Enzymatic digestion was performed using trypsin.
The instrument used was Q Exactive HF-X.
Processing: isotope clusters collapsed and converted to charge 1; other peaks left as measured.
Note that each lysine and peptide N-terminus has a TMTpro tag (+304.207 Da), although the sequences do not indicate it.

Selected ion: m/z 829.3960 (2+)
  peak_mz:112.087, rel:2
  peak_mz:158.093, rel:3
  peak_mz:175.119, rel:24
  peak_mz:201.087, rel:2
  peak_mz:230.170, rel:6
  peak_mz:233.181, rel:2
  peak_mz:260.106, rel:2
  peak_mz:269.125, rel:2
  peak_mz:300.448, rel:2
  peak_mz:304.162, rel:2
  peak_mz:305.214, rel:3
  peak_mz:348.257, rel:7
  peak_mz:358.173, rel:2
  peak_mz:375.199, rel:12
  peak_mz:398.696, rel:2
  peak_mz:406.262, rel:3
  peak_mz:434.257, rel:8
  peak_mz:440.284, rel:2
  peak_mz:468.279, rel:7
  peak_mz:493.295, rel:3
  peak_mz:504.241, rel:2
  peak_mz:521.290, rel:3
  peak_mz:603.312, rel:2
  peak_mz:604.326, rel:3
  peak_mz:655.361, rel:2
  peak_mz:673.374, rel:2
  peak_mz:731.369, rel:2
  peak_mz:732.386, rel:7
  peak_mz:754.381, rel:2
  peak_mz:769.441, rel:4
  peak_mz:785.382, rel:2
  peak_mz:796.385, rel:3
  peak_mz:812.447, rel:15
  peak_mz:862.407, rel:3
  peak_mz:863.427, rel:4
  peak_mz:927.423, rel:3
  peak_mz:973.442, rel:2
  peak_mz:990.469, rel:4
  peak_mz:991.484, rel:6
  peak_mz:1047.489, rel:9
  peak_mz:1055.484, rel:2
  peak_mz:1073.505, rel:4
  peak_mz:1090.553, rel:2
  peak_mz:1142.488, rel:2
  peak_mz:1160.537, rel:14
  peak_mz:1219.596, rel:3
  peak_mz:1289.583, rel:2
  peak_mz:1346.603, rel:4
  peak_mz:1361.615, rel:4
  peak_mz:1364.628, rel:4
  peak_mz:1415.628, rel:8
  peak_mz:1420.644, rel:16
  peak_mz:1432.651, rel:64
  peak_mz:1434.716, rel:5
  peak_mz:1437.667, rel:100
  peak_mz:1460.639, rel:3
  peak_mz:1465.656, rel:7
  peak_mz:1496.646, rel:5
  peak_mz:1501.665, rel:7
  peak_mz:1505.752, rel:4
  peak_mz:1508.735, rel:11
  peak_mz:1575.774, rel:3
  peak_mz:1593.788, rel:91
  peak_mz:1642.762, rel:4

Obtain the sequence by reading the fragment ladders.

The precursor m/z of 829.3960 at charge 2+ translates to a neutral mass of 1656.777 Da.

Reading from the C-terminal end, the y series starts at water plus a proton (19.018):
y1 175.119: +156.101 = R
y2 304.162: +129.043 = E
y3 375.199: +71.037 = A
y4 504.241: +129.042 = E
y5 603.312: +99.071 = V
y6 731.369: +128.057 = Q
y7 862.407: +131.038 = M
y8 990.469: +128.062 = Q
Beyond the last y ion, up to the whole peptide (MH+): 667.32 = a stretch that the mass alone does not identify

The b series goes from the N-terminus, and its starting value is a proton (1.007):
b1 434.257: +433.250 = E with the terminal +304.21
b2 521.290: +87.033 = S
b4 796.385: +275.095 = a mass that would fit M(+15.99) + Q
b5 927.423: +131.038 = M
b6 1055.484: +128.061 = Q

Across the two ladders, b 521.290 to the complement of y 990.469: 147.03 = M(+15.99)

It matches ESM[Oxidation]QMQVEAER, which is 1656.777 Da by calculation.

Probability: 99%
Fragment ions: 175.119 = y1 +R, 304.162 = y2 +E, 375.199 = y3 +A, 504.241 = y4 +E, 603.312 = y5 +V, 731.369 = y6 +Q, 862.407 = y7 +M, 990.469 = y8 +Q, 434.257 = b1 +E, 521.290 = b2 +S, 796.385 = b4 +M[Oxidation]Q, 927.423 = b5 +M, 1055.484 = b6 +Q, 158.093 = y1-NH3, 358.173 = y3-NH3, 973.442 = y8-NH3, 1073.505 = y9-CH4SO, 1160.537 = y10-CH4SO, 604.326 = b3-CH4SO, 732.386 = b4-CH4SO, 863.427 = b5-CH4SO, 991.484 = b6-CH4SO, 1090.553 = b7-CH4SO, 1219.596 = b8-CH4SO, 1465.656 = b10-H2O, 406.262 = a1, 493.295 = a2, 112.087 = Imm-R-NH3, 305.214 = intact tag